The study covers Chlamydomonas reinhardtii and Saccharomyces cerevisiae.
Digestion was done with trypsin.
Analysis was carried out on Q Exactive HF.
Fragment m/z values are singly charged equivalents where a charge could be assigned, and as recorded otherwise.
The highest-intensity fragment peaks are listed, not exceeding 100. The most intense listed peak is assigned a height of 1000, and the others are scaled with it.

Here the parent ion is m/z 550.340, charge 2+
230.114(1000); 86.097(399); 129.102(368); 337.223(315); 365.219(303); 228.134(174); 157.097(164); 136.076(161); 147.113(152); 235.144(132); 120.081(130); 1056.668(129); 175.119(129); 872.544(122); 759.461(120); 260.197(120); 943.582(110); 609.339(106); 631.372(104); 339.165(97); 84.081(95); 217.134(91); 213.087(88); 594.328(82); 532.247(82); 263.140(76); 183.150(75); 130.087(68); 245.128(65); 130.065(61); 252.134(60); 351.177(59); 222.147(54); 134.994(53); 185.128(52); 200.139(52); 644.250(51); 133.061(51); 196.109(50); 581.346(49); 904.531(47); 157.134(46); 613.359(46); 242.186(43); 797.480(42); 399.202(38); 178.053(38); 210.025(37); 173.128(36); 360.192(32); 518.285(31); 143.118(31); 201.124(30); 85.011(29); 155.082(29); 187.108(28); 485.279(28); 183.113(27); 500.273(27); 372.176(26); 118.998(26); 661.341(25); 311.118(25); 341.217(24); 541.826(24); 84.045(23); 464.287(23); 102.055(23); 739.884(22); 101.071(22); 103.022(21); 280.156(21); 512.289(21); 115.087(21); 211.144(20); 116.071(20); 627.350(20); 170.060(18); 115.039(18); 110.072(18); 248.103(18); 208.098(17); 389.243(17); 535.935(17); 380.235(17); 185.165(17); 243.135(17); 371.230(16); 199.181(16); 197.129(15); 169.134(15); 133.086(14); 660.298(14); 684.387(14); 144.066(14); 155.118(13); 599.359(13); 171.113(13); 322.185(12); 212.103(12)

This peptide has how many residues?
Residues: 9.

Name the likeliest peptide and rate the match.
1) [Carbamyl]-LALKLEELK: probable

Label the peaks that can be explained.
  147.113 y1
  260.197 y2
  389.243 y3
  518.285 y4
  631.372 y5
  759.461 y6
  380.235 y6++
  872.544 y7
  943.582 y8
  157.097 b1
  228.134 b2
  341.217 b3
  130.087 y1-NH3
  242.186 y2-H2O
  371.230 y3-H2O
  500.273 y4-H2O
  613.359 y5-H2O
  129.102 a1
  200.139 a2
  541.826 precursor-NH3++
  372.176 internal LEE
  84.045 imm(E-H2O)
  84.081 imm(K-NH3)
  86.097 imm(L/I)
  102.055 imm(E)